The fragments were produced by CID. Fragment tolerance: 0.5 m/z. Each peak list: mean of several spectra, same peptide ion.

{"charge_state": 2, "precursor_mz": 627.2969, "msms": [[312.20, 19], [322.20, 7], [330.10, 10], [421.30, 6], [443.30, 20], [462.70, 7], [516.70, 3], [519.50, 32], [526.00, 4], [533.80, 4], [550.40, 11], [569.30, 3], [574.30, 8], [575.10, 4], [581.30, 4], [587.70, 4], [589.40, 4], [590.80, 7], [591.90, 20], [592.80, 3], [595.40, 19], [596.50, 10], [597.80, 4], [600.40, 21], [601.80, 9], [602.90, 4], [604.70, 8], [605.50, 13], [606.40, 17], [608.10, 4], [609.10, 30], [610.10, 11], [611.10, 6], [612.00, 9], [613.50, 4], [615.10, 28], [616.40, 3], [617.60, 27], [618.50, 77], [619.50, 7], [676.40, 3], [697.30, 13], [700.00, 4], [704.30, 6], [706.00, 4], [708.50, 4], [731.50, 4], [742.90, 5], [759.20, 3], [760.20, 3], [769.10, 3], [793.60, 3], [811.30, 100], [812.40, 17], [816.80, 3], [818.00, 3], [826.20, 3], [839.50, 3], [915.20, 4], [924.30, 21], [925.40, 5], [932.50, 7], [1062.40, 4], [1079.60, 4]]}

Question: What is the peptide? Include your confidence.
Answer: DTLINM(ox)EVM(ox)R [firm, 99%]

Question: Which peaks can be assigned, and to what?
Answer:
- b3-H2O, 312.20
- y2, 322.20
- b3, 330.10
- y3, 421.30
- b4, 443.30
- y8 2+, 519.50
- y4, 550.40
- parent-H2O 2+, 618.50
- y5, 697.30
- b6, 704.30
- y6, 811.30
- y6 isotope, 812.40
- y7, 924.30
- y7 isotope, 925.40
- b8, 932.50
- b9-NH3, 1062.40
- b9, 1079.60

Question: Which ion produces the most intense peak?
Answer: The m/z 811.30 peak is y6, meaning the last 6 residues (NMEVMR), charge 1+.